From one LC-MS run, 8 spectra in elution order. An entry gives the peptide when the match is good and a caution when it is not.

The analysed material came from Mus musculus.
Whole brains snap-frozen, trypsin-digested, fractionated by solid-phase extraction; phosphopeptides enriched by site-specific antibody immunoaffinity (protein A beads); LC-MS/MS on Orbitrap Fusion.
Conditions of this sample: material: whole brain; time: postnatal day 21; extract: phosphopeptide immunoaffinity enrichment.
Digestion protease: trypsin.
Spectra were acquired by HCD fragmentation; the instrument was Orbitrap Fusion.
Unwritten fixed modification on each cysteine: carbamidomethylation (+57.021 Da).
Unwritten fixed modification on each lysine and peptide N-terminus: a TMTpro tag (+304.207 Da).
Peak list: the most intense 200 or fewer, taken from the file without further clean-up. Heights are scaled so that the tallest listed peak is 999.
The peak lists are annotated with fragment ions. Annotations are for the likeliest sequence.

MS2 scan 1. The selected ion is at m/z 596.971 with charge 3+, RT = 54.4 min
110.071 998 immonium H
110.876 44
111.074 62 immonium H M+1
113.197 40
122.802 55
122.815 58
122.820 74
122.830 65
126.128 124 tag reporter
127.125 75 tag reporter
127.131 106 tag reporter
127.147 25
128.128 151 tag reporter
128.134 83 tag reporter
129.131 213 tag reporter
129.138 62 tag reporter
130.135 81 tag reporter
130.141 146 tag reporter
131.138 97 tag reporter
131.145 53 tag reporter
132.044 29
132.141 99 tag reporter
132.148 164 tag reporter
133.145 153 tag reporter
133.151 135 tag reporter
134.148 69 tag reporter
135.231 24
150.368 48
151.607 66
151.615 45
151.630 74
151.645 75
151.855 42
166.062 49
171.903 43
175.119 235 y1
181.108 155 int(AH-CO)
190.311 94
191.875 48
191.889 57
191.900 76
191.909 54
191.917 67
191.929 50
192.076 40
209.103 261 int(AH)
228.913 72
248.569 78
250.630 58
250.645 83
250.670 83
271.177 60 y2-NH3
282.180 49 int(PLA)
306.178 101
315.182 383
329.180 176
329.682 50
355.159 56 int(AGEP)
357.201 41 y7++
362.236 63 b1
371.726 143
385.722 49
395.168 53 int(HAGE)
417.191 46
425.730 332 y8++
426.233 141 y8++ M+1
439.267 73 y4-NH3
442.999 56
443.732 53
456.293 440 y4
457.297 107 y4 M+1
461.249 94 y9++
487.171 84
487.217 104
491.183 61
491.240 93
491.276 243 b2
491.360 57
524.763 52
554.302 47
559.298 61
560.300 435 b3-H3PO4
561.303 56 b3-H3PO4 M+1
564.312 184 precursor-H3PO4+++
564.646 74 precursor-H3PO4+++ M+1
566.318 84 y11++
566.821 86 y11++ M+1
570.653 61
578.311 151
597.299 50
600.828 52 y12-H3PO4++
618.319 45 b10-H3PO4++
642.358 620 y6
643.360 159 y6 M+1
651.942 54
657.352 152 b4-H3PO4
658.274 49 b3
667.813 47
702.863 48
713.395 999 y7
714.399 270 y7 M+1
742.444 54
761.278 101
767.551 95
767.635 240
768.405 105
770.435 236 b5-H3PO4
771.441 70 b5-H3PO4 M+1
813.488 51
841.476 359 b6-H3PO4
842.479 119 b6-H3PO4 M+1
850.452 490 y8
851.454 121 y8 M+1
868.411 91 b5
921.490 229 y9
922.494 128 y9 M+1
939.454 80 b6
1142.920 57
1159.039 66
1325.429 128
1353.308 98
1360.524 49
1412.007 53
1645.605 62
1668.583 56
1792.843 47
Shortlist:
#1 GES[Phospho]PLAHAGEPALR (0.99)
Modified residues: phosphorylation on S3

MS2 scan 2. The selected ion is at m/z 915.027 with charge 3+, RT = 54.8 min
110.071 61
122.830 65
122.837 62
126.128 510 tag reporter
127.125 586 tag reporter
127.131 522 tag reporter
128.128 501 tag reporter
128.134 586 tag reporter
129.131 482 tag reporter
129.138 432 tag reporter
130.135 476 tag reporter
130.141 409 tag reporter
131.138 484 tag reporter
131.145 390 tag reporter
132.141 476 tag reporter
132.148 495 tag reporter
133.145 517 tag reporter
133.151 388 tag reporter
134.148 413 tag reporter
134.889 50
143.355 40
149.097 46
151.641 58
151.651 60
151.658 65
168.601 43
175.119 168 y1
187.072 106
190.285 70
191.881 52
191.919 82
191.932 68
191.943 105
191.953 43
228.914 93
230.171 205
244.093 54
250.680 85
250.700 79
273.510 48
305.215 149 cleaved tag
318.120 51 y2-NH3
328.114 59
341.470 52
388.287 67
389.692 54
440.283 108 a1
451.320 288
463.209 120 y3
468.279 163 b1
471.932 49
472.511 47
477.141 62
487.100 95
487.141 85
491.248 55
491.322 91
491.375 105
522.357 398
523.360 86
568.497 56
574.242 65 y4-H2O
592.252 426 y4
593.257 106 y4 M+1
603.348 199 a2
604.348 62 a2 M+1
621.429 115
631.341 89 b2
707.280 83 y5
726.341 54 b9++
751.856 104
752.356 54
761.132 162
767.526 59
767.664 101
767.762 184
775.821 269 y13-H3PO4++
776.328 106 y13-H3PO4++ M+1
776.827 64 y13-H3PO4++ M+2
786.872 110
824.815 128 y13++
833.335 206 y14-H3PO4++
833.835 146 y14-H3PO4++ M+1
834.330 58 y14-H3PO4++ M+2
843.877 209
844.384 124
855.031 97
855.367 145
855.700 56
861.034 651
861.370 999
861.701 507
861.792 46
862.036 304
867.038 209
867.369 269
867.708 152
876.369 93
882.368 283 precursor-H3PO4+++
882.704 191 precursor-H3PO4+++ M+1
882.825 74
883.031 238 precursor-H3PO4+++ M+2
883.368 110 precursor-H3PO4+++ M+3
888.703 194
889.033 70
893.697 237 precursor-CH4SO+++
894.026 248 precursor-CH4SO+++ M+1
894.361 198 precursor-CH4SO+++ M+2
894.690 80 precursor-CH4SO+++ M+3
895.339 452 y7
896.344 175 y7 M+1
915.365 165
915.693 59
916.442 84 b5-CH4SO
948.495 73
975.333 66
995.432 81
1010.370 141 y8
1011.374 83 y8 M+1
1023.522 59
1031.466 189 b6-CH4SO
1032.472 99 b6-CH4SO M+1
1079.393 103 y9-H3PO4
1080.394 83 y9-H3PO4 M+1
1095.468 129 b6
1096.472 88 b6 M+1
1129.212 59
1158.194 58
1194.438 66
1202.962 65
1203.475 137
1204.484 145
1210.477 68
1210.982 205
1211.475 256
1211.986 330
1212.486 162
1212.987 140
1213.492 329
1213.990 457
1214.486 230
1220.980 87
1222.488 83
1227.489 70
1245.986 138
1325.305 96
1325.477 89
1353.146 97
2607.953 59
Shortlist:
#1 YYM[Oxidation]SDDISRDS[Phospho]DGMDEQCR (0.98)
Modified residues: oxidation on M3 and phosphorylation on S11

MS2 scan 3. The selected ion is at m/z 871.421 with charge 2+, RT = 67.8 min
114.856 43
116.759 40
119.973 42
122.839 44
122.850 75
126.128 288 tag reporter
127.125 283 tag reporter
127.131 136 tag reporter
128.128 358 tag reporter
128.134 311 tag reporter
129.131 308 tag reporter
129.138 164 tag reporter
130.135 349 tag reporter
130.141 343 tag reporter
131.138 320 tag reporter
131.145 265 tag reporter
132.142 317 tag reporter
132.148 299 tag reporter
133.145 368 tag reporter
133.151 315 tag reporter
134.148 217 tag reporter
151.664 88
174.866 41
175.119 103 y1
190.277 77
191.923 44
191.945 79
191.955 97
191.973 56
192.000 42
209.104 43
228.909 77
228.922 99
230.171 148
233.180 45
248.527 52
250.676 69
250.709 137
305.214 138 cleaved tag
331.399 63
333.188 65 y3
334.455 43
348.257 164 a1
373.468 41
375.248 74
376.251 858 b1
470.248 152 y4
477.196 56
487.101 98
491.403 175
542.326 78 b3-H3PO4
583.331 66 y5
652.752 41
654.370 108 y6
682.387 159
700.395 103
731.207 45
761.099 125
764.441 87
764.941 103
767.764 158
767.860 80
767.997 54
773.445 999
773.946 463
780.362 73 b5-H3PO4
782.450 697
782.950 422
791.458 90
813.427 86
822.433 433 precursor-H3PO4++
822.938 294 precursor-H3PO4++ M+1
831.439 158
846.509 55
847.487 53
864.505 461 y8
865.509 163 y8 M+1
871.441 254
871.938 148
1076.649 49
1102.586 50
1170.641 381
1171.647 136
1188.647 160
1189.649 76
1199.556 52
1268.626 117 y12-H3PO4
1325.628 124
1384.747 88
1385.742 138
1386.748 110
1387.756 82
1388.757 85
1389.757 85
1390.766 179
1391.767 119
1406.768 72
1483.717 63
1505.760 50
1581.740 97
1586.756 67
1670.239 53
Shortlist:
#1 APS[Phospho]AS[Phospho]PLAIHASR (0.99)
Modified residues: phosphorylation on S3 and phosphorylation on S5

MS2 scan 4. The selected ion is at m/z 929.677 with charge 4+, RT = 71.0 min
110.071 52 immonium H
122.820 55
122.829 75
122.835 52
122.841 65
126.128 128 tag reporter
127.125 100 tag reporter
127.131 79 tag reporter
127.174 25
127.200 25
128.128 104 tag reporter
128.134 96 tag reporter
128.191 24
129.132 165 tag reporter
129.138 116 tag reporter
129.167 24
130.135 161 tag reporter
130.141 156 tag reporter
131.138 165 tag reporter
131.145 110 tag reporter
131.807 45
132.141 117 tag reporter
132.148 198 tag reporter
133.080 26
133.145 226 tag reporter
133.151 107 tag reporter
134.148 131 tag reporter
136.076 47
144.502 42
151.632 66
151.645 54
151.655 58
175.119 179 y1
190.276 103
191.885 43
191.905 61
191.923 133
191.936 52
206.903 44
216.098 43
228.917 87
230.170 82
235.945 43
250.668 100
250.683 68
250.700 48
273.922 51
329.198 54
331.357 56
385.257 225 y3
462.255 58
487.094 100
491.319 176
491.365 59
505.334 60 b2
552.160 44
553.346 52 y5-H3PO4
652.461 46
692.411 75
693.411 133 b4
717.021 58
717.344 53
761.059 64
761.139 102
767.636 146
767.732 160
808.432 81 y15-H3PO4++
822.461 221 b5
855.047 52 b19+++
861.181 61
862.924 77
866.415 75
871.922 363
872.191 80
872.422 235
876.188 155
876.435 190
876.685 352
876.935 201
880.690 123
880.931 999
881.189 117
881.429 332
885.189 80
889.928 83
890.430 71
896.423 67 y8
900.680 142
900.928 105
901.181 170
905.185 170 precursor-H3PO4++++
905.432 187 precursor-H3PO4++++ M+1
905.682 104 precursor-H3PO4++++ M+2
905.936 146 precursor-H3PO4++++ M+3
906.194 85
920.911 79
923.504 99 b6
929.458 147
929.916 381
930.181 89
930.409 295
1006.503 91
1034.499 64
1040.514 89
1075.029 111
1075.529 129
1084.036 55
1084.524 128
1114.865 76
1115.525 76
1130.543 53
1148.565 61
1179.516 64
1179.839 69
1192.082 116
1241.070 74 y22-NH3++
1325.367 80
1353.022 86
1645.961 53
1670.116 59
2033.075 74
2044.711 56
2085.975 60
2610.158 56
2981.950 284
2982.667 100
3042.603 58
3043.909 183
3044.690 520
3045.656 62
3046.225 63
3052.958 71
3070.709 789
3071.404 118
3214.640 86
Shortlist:
#1 LSSTETS[Phospho]QSQSSHEEFRQEVTGSSAVS[Phospho]PIR (0.30)
#2 LSSTETSQS[Phospho]QSSHEEFRQEVTGSSAVS[Phospho]PIR (0.15)
#3 LSSTETSQSQSS[Phospho]HEEFRQEVTGSSAVS[Phospho]PIR (0.15)
#4 LSSTETSQSQS[Phospho]SHEEFRQEVTGSSAVS[Phospho]PIR (0.15)
Same sequence; the site is what is uncertain.

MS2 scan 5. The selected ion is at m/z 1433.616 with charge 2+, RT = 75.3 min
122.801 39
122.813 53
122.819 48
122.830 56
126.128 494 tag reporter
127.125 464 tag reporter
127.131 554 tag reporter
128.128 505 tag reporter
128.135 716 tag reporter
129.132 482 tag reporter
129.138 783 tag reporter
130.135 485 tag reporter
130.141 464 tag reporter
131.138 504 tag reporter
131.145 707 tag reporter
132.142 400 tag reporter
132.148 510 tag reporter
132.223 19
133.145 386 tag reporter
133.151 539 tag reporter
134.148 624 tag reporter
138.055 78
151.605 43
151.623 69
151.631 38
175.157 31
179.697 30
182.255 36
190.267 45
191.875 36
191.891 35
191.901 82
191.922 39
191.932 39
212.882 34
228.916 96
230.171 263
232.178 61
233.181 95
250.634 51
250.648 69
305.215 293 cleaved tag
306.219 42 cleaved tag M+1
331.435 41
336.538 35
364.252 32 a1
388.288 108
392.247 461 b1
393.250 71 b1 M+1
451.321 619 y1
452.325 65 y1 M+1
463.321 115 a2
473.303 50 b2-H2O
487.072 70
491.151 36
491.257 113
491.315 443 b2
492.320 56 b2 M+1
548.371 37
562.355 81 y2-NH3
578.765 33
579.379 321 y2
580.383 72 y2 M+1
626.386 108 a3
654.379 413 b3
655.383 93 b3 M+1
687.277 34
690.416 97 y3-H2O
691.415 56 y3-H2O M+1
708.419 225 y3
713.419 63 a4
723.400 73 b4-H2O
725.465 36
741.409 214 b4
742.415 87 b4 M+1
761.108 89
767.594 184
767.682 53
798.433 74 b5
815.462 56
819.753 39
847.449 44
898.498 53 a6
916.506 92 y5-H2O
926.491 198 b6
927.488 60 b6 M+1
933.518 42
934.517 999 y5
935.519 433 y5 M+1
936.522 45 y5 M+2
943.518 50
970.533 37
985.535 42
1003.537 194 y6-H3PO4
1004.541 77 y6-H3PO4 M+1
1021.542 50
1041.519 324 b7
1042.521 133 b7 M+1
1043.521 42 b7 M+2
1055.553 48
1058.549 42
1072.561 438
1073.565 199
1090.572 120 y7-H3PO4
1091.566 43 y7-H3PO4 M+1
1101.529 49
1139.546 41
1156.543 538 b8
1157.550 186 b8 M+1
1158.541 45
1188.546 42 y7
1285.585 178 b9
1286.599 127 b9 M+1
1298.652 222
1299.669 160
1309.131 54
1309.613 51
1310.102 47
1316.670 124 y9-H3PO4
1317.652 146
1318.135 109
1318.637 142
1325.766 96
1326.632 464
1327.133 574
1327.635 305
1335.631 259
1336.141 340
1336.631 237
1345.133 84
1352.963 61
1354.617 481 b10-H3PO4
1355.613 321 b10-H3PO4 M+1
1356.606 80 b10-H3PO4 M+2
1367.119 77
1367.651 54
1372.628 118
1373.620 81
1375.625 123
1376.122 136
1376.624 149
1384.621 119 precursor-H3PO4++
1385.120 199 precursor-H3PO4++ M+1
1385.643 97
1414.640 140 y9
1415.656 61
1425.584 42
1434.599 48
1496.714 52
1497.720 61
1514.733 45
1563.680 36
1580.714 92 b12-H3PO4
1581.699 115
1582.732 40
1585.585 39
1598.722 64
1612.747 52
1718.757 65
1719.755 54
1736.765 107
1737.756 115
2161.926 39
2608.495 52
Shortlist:
#1 SVYSGQDDES[Phospho]PESS[Phospho]PEEQK (0.95)
Modified residues: phosphorylation on S10 and phosphorylation on S14

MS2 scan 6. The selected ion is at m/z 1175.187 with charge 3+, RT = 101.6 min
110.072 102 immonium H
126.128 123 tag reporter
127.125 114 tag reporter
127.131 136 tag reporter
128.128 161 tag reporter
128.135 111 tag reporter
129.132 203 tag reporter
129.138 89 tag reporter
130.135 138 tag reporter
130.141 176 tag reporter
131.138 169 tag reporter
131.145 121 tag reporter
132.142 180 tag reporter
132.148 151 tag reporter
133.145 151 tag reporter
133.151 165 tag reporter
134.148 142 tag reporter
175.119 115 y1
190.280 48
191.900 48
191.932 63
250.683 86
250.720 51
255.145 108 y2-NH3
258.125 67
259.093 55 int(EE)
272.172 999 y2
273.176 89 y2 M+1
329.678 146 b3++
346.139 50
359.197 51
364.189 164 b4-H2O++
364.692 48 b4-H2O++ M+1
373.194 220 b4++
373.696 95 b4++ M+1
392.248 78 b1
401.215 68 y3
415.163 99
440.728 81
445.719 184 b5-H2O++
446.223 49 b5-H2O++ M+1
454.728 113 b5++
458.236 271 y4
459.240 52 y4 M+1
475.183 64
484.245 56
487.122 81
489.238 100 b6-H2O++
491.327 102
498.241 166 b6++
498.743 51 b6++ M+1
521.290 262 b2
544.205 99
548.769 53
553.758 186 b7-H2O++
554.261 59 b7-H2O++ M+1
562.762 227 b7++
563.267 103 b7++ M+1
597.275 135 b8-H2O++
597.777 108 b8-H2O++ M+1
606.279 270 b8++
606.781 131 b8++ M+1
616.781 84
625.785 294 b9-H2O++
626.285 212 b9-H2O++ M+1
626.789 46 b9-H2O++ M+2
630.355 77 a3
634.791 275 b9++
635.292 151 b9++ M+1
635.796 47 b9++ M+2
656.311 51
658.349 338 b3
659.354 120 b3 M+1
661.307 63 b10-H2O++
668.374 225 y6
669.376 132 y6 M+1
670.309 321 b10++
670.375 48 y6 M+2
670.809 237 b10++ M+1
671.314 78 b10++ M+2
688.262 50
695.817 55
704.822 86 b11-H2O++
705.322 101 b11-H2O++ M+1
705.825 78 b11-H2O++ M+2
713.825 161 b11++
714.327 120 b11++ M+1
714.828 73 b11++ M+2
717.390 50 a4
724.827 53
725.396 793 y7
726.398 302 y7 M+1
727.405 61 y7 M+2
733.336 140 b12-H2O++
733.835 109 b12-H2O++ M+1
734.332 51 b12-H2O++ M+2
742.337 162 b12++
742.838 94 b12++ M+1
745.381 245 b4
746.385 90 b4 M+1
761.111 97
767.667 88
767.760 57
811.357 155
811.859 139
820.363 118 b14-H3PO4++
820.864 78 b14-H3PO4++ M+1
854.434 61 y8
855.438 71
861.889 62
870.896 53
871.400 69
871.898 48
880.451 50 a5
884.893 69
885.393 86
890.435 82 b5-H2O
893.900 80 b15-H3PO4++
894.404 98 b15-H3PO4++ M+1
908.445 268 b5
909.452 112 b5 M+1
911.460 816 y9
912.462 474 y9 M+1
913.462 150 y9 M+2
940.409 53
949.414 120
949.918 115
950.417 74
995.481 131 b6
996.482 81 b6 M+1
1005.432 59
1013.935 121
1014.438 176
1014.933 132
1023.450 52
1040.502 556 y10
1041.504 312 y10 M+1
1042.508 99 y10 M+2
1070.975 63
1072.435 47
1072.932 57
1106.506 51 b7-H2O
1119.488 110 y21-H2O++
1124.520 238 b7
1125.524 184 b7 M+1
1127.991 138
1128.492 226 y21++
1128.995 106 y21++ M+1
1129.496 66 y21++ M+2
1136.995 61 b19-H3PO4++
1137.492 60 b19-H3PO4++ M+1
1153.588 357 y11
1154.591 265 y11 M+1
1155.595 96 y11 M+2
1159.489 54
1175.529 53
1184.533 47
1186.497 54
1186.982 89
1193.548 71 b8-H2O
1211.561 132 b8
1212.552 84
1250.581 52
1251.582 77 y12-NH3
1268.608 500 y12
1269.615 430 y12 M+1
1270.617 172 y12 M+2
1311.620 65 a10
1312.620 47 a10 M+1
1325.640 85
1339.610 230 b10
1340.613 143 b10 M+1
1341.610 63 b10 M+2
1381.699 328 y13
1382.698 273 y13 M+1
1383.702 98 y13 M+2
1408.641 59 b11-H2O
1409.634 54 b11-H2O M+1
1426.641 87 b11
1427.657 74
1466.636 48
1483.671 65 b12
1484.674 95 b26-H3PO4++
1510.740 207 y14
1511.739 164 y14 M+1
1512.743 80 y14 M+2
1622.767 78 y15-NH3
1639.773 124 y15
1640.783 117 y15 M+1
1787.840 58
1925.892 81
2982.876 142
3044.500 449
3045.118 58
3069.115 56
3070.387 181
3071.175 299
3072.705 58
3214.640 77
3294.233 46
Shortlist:
#1 SEHSYSESGASGS[Phospho]SFEELDLEGEGPLGEPR (0.50)
#2 SEHSYSESGASGSS[Phospho]FEELDLEGEGPLGEPR (0.45)
Same sequence; the site is what is uncertain.

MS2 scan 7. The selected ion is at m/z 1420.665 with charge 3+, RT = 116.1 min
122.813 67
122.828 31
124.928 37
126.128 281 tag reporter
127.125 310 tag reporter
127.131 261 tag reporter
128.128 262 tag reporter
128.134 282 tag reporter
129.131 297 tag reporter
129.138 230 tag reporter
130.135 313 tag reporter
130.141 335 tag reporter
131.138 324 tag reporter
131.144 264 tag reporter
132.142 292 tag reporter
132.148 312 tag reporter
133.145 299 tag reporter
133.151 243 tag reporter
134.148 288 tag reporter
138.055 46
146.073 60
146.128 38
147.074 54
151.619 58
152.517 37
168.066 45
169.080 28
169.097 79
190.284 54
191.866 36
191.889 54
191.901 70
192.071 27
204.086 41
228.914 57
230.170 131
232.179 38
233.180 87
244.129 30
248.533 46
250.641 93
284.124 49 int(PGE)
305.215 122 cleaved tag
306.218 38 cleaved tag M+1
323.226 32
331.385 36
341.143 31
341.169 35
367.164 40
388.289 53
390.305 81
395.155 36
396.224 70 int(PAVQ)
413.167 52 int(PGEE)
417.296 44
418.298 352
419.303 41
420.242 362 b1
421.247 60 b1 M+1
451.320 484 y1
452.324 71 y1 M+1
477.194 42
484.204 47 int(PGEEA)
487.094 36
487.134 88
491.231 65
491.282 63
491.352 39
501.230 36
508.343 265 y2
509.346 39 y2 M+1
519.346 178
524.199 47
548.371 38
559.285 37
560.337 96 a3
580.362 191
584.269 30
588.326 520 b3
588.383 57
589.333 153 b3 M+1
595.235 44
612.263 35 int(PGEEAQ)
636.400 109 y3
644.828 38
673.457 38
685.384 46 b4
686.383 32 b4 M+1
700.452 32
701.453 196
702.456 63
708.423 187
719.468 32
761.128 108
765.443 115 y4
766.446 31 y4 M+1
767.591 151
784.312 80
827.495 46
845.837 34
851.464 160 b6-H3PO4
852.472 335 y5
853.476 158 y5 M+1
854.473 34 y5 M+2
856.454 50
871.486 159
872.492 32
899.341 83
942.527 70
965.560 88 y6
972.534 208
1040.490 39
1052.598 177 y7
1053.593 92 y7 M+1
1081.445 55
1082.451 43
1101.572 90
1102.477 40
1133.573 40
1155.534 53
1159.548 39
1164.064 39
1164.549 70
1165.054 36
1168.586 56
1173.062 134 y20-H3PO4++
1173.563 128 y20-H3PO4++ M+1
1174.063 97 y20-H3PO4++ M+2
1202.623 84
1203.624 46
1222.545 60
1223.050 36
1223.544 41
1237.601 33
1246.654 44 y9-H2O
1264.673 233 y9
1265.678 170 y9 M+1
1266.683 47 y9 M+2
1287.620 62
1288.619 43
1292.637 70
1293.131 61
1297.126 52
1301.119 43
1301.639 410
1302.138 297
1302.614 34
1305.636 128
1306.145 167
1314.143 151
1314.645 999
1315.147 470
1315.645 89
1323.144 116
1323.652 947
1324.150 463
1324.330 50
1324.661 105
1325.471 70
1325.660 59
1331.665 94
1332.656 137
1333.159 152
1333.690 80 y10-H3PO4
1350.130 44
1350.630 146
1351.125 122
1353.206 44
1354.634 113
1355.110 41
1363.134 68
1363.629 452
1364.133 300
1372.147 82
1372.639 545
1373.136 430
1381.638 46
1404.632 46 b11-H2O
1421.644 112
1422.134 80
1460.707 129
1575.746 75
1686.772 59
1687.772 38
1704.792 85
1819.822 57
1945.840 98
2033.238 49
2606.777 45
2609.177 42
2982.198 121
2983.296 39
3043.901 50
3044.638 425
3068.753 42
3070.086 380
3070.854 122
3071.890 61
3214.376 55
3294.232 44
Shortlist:
#1 DPAPPS[Phospho]PTSTSPAVQPGEEAQGDDLS[Phospho]PDSLSEQGK (0.70)
#2 DPAPPS[Phospho]PTSTS[Phospho]PAVQPGEEAQGDDLSPDSLSEQGK (0.05)
#3 DPAPPSPTSTS[Phospho]PAVQPGEEAQGDDLS[Phospho]PDSLSEQGK (0.05)
Same sequence; the site is what is uncertain.

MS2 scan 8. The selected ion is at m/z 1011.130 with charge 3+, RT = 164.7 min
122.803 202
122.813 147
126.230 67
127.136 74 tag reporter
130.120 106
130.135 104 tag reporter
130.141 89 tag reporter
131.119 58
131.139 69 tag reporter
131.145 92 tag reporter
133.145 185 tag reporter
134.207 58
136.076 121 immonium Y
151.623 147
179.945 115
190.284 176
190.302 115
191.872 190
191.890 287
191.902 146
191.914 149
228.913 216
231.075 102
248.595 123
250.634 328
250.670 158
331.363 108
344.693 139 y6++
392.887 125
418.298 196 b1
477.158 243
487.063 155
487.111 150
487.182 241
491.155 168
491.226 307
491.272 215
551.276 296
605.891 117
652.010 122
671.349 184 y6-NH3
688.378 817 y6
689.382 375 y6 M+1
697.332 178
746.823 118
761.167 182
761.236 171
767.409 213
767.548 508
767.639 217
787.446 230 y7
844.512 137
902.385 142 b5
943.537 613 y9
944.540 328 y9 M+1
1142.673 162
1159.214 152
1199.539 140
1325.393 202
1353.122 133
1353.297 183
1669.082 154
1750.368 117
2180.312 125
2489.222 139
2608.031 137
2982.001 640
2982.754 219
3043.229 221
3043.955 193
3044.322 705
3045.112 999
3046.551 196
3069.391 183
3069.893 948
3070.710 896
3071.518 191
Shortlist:
#1 ISDS[Phospho]DIS[Phospho]DYEVDDGIGVVPPVGYR (0.20)
#2 IS[Phospho]DSDIS[Phospho]DYEVDDGIGVVPPVGYR (0.15)
#3 IS[Phospho]DSDISDY[Phospho]EVDDGIGVVPPVGYR (0.15)
#4 ISDS[Phospho]DISDY[Phospho]EVDDGIGVVPPVGYR (0.10)
Same sequence; the site is what is uncertain.